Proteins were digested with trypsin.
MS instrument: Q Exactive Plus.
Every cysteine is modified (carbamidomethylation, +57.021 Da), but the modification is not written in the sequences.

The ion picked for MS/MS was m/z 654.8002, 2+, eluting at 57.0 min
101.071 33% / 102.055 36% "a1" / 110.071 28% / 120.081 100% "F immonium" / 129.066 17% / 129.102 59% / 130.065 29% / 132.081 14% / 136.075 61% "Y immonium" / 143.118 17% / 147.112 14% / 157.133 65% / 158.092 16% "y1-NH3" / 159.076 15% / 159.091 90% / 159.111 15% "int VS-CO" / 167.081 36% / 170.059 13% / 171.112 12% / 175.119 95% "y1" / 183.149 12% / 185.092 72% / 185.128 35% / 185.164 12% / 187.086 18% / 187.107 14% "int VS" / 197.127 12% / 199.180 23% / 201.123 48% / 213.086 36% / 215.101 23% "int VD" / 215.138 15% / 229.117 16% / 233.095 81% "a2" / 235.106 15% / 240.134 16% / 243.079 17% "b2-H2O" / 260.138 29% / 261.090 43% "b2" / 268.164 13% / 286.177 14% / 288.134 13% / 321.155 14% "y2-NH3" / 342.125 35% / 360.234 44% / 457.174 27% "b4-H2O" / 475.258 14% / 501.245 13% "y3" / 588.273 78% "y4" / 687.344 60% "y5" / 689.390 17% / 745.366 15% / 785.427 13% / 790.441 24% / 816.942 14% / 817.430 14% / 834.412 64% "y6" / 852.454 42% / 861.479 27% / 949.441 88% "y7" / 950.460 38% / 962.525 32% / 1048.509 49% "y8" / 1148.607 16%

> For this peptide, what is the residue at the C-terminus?
The residue is arginine (R).

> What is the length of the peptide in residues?
10 residues long.

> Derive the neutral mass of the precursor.
1307.586 Da = 2 × (m/z − 1.00728).

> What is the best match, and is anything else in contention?
EMVDFVSYYR (confident, 99%)

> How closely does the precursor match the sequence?
Theoretical m/z 654.8001; mass error +0.2 ppm.

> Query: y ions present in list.
y1, y3, y4, y5, y6, y7 and y8.

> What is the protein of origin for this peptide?
Uncharacterized protein (PTTT1_LOCUS2329, A0A8J9SDG2), residues 87 to 96.

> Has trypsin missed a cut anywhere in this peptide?
No.